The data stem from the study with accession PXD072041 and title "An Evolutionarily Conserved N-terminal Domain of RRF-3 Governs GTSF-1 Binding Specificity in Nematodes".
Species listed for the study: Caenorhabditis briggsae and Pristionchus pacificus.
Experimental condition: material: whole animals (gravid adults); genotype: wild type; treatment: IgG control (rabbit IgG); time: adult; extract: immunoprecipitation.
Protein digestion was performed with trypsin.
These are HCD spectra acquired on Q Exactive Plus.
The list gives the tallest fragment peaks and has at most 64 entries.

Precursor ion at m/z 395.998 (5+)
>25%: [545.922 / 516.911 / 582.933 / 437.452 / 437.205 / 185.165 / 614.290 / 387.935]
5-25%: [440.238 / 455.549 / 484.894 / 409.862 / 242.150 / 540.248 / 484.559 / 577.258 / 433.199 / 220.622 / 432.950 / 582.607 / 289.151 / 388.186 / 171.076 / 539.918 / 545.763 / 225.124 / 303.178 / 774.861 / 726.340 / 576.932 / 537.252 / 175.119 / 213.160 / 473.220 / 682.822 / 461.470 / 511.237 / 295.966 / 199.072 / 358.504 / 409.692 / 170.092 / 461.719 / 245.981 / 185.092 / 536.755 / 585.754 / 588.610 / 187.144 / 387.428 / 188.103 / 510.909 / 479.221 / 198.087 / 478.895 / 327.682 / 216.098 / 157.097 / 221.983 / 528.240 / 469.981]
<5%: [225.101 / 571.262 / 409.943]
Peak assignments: [(175.119, "y1"), (303.178, "y2"), (440.238, "y3"), (220.622, "y3++"), (289.151, "y4++"), (545.763, "y8++"), (614.290, "y9++"), (409.862, "y9+++"), (682.822, "y10++"), (455.549, "y10+++"), (726.340, "y11++"), (484.559, "y11+++"), (774.861, "y12++"), (516.911, "y12+++"), (545.922, "y13+++"), (588.610, "y14+++"), (213.160, "b2"), (473.220, "y7-NH3++"), (536.755, "y8-H2O++"), (537.252, "y8-NH3++"), (185.165, "a2"), (157.097, "internal SP-CO"), (185.092, "internal SP"), (188.103, "internal QS-CO"), (198.087, "internal QS-H2O"), (216.098, "internal QS"), (242.150, "internal LQ"), (484.894, "y11+++ iso1")]
Call: VLQSPSHHQQQEHHQR - secure
PTMs: none; Matched intensity: 51%; From protein: BPTI/Kunitz inhibitor domain-containing protein (WBGene00099450, A0A2A6CA77); Observed mass: 1974.954 Da; Stretches of unproven order: V1-L2, Q9-E12